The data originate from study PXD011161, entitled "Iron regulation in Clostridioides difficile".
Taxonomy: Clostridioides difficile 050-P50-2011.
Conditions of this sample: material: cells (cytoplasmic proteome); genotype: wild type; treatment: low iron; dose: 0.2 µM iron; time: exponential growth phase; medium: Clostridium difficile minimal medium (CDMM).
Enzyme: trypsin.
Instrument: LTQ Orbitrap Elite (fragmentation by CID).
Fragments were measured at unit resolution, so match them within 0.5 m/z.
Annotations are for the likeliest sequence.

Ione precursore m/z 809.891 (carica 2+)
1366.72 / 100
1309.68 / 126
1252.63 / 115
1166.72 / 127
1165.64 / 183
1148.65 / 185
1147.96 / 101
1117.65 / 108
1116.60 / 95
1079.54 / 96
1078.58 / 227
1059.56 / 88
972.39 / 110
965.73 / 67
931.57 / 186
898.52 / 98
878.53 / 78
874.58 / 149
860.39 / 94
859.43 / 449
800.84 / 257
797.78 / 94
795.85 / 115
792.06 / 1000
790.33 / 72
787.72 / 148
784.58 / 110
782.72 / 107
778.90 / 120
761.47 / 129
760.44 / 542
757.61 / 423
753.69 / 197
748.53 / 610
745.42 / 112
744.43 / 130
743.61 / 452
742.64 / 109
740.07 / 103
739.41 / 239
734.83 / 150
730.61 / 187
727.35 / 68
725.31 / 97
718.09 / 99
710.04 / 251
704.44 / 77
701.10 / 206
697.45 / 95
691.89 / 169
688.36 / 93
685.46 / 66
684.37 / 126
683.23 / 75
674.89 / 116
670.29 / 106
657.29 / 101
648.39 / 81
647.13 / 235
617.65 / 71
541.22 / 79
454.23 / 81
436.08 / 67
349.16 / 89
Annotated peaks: y5 at 454.23, y6 at 541.22, y7 at 688.36, y10 at 859.43, y11 at 972.39, y12 at 1059.56, y13 at 1116.60, y16++ at 710.04, y17++ at 753.69, b8 at 760.44, b10 at 874.58, b11 at 931.57, b12 at 1078.58, b13 at 1165.64, b14 at 1252.63, b15 at 1309.68, b16 at 1366.72, b17++ at 757.61, y4-H2O at 349.16, y5-H2O at 436.08, y7-H2O at 670.29, y8-H2O at 727.35, b13-NH3 at 1148.65, b17-H2O++ at 748.53, prec-H2O++ at 800.84, b8 M+1 at 761.47, y10 M+1 at 860.39, b12 M+1 at 1079.54, b13 M+1 at 1166.72
Candidate peptides:
1. ISSSKGSLGGGFSSGGFS	very high, 99%
Formula: C69H107N19O26 | Monoisotopic mass: 1617.7635 Da | Backbone bonds with an ion: 14 of 17 | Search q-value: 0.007 | Organism: Homo sapiens | Neutral mass: 1617.767 Da | Peptide ends: one end was not made by the enzyme